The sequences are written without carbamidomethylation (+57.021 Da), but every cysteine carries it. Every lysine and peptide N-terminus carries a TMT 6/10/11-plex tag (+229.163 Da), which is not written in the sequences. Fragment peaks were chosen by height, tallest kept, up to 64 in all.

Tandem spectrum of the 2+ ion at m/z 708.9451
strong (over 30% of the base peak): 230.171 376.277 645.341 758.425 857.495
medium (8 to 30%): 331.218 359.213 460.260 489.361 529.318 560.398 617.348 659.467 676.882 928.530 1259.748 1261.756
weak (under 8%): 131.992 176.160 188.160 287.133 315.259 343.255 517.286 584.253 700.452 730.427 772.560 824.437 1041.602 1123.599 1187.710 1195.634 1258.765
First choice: ETGQIVAIK
Certainty: 0.80
Close rivals: ETGQLVALK, probability 0.15
These differ only by I and L, which have the same mass.
Neutral mass: 1415.876 Da
Assigned peaks for the first candidate:
230.171  cleaved tag
287.133  internal-TGQ
331.218  a1
359.213  b1
376.277  y1
460.260  b2
489.361  y2
517.286  b3
560.398  y3
617.348  a4
645.341  b4
659.467  y4
730.427  a5
758.425  b5
857.495  b6
928.530  b7

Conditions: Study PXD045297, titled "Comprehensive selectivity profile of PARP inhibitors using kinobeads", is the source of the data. Source organism: Homo sapiens. Recorded for this sample: material: lysate mix of HEK293, K-562, HepG2 cells and placenta; method: kinobeads pull-down, TMT labelled. The peptides come from proteins digested with trypsin.